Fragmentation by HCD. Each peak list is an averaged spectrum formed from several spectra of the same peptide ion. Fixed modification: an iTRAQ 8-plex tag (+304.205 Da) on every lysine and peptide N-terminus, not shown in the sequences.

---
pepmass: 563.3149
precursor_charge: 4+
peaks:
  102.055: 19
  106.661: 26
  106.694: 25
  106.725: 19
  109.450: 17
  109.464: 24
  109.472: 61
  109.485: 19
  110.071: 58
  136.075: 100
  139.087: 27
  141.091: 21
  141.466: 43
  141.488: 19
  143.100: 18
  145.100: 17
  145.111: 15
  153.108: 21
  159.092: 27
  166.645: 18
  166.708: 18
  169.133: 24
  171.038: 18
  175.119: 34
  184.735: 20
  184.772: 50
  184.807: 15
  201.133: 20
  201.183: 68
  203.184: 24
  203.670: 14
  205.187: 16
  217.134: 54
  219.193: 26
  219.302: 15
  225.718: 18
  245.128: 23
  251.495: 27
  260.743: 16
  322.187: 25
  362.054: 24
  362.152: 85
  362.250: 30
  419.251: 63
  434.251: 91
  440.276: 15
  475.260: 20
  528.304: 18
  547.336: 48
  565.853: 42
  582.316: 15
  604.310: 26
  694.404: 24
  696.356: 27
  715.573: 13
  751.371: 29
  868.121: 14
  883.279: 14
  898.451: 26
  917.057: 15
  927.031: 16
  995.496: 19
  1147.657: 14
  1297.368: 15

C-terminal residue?
Arginine (R)

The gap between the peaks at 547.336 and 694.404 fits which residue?
The gap comes to 147.068. The residue that fits is phenylalanine (F), residue mass 147.068.

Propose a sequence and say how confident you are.
ELFEKPFFESVNR (prob. 99%)

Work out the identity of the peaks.
- b1, 434.25
- b2, 547.34
- y1, 175.12
- y6, 751.37
- y7, 898.45
- y5, 604.31
- b3, 694.40
- y4, 475.26
- immonium E, 102.06
- y8, 995.50